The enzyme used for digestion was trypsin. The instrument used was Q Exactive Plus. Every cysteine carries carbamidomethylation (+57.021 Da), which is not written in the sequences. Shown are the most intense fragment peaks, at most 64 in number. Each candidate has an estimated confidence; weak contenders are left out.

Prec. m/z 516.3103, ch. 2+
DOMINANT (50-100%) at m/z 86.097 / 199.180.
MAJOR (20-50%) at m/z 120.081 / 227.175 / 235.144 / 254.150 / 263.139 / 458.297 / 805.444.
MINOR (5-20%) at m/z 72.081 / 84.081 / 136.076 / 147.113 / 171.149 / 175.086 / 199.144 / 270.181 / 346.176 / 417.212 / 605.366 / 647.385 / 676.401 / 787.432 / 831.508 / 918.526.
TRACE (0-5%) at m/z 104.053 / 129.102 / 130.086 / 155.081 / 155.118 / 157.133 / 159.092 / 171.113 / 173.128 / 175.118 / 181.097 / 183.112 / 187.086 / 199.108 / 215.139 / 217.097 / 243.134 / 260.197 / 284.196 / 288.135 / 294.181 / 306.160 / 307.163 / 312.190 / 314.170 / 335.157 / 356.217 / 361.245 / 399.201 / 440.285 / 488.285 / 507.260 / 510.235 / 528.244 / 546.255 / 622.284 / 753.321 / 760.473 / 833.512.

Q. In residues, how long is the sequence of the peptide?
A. 9 residues in total.

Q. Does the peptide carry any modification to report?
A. No modification to report.

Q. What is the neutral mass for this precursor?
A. Result 1030.606 Da; calc: (m/z − 1.00728) × 2.

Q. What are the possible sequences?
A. LLEAFPTIK
Estimated probability: 0.99

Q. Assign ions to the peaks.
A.
Imm-K-NH3: 84.081
Imm-L/I: 86.097
Imm-F: 120.081
y1-H2O: 129.102
y1-NH3: 130.086
y1: 147.113
int PT-CO: 171.113
int PT-H2O: 181.097
int PT: 199.108
a2: 199.180
int TI: 215.139
b2: 227.175
int LE: 243.134
y2: 260.197
y5-H2O^2+: 294.181
int PTI: 312.190
int LEA: 314.170
int FPT: 346.176
b3: 356.217
y3: 361.245
int AFPT: 417.212
y4-H2O: 440.285
y4: 458.297
y5: 605.366
y6: 676.401
y7-H2O: 787.432
y7: 805.444
y8: 918.526

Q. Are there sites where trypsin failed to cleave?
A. None.

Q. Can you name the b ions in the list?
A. b2 and b3.